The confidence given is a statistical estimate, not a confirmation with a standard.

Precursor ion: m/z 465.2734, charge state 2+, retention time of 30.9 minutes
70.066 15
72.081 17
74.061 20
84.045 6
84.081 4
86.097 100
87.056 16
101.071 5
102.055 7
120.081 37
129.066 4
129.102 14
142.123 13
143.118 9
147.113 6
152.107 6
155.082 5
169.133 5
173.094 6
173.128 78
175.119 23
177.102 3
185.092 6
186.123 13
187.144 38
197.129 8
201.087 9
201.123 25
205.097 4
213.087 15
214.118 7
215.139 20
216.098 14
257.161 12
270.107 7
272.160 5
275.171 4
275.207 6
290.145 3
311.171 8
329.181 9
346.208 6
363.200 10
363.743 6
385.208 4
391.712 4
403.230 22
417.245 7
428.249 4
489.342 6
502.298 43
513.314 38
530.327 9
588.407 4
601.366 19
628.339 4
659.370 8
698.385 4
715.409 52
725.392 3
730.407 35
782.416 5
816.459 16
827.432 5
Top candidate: LTNVVIDR
Confidence: secure
Not ruled out: n/a
Chemical formula: C40H72N12O13 | Mass error: -2.1 ppm | Share of listed intensity explained: 49% | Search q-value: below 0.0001 | Observed mass: 928.532 Da | Order not fixed by the main ion series: none
Fragment ions:
  72.08 immonium V
  74.06 immonium T
  86.10 immonium L/I
  87.06 immonium N
  175.12 y1
  186.12 internal-NV-CO
  187.14 a2
  197.13 b2-H2O
  214.12 internal-NV
  215.14 b2
  216.10 internal-TN
  290.15 y2
  311.17 b3-H2O
  329.18 b3
  403.23 y3
  428.25 b4
  502.30 y4
  601.37 y5
  698.39 y6-NH3
  715.41 y6
  816.46 y7

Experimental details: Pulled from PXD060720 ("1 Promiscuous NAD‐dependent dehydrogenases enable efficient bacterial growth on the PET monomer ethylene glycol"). Source species: Paracoccus denitrificans SD1. Experimental condition: material: cells. Digestion was done with trypsin. The instrument was Orbitrap Exploris 480, and the fragmentation method was HCD.